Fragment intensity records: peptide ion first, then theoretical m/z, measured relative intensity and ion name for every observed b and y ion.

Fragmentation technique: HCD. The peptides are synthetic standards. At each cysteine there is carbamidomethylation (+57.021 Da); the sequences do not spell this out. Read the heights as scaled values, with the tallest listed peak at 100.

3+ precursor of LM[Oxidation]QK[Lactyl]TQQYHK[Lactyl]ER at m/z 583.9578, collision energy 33
175.119 = 47 <y1>
261.127 = 42 <b2>
304.162 = 23 <y2>
321.172 = 27 <y4^2>
389.185 = 10 <b3>
402.704 = 12 <y5^2>
409.707 = 7 <b6^2>
466.733 = 21 <y6^2>
504.278 = 71 <y3>
530.762 = 10 <y7^2>
555.268 = 7 <b8^2>
581.286 = 75 <y8^2>
589.301 = 7 <b4>
641.337 = 100 <y4>
681.344 = 71 <y9^2>
745.373 = 46 <y10^2>
804.400 = 74 <y5>
818.891 = 27 <y11^2>
932.458 = 50 <y6>
1060.517 = 37 <y7>
1161.565 = 70 <y8>

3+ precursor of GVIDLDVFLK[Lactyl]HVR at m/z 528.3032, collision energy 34
157.097 = 27 <b2>
175.119 = 22 <y1>
270.181 = 4 <b3>
274.187 = 16 <y2>
362.727 = 4 <y5^2>
411.246 = 32 <y3>
436.261 = 19 <y6^2>
485.795 = 13 <y7^2>
543.309 = 9 <y8^2>
599.851 = 14 <y9^2>
611.362 = 46 <y4>
657.364 = 15 <y10^2>
713.906 = 10 <y11^2>
724.446 = 48 <y5>
871.515 = 100 <y6>
970.583 = 31 <y7>
1085.610 = 31 <y8>
1198.694 = 8 <y9>
1313.721 = 10 <y10>

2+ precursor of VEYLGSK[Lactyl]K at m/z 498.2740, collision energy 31
147.113 = 68 <y1>
229.118 = 98 <b2>
302.687 = 6 <y5^2>
347.229 = 30 <y2>
392.182 = 18 <b3>
425.221 = 4 <b7^2>
434.261 = 13 <y3>
448.740 = 1 <y7^2>
491.282 = 85 <y4>
604.366 = 51 <y5>
649.319 = 15 <b6>
767.430 = 100 <y6>
849.435 = 10 <b7>
896.472 = 22 <y7>

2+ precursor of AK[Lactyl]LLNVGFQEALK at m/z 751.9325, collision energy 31
147.113 = 20 <y1>
260.197 = 6 <y2>
272.160 = 100 <b2>
331.234 = 6 <y3>
356.224 = 2 <b6^2>
385.245 = 48 <b3>
460.277 = 4 <y4>
498.329 = 2 <b4>
503.272 = 1 <y9^2>
586.819 = 4 <b10^2>
588.335 = 7 <y5>
612.372 = 3 <b5>
711.440 = 4 <b6>
735.404 = 24 <y6>
792.425 = 38 <y7>
891.493 = 21 <y8>
1005.536 = 37 <y9>
1118.620 = 25 <y10>
1172.631 = 2 <b10>
1231.704 = 17 <y11>
1243.668 = 2 <b11>

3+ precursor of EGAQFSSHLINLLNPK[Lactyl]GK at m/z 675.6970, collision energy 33
147.113 = 12 <y1>
187.071 = 15 <b2>
204.134 = 14 <y2>
251.155 = 6 <y4^2>
258.108 = 3 <b3>
404.250 = 14 <y3>
501.303 = 100 <y4>
592.788 = 4 <b11^2>
615.346 = 53 <y5>
659.896 = 11 <y11^2>
728.430 = 34 <y6>
820.462 = 20 <y14^2>
841.514 = 16 <y7>
844.358 = 7 <b8>
955.557 = 38 <y8>
957.442 = 5 <b9>
1068.641 = 25 <y9>
1181.725 = 14 <y10>
1184.569 = 5 <b11>